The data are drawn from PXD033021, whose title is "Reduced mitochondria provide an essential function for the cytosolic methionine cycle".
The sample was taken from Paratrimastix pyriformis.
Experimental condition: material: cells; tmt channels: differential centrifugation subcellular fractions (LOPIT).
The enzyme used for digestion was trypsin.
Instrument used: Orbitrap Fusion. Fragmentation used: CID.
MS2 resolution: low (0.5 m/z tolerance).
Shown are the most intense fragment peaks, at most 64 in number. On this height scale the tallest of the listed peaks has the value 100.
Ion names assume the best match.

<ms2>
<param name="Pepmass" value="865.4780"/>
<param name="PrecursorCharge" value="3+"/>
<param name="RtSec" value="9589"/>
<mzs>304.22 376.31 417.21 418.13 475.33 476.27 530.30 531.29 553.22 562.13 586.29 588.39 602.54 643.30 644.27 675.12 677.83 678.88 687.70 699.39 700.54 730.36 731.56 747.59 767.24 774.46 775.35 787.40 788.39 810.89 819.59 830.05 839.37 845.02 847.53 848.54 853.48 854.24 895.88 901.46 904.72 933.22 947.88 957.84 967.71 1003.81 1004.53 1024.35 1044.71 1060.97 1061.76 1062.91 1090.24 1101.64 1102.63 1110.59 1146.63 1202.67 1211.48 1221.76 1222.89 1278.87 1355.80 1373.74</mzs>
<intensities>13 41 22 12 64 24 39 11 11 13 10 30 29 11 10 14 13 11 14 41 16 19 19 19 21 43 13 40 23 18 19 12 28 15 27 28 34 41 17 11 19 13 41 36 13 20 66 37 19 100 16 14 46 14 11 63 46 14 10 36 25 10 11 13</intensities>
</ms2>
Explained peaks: 304.22 = y2 +ER, 417.21 = y3 +L, 530.30 = y4 +L, 643.30 = y5 +L, 730.36 = y6 +S, 787.40 = y7 +G, 957.84 = y9 +GL, 1044.71 = y10 +S, 1101.64 = y11 +G, 1202.67 = y12 +T, 1373.74 = y15 +GGG, 687.70 = y15^2+, 774.46 = b5, 1221.76 = b9, 1278.87 = b10 +G, 747.59 = b13^2+ +GGT, 819.59 = b15^2+ +GS, 904.72 = b17^2+ +GL, 933.22 = b18^2+ +G, 1146.63 = b22^2+, 967.71 = b19-H2O^2+, 1024.35 = b20-H2O^2+, 562.13 = b3 or b8^2+, 531.29 = y4 M+1, 775.35 = b5 M+1, 788.39 = y7 M+1, 1102.63 = y11 M+1, 1222.89 = b9 M+1
Peptide: [+229.1629]-QGFLVFNSVGGGTGSGLGSLLLER
Match probability: 99%
Modifications: a TMT 6/10/11-plex tag on the N-terminus | Chemical formula: C113[13C]4H189N30[15N]O35 | Cleavages seen: 13 of 23 | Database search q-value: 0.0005 | Organism: Paratrimastix pyriformis | Neutral mass: 2593.412 Da | Order not fixed by the main ion series: Q1-V5, F6-V9, G16-L17, E23-R24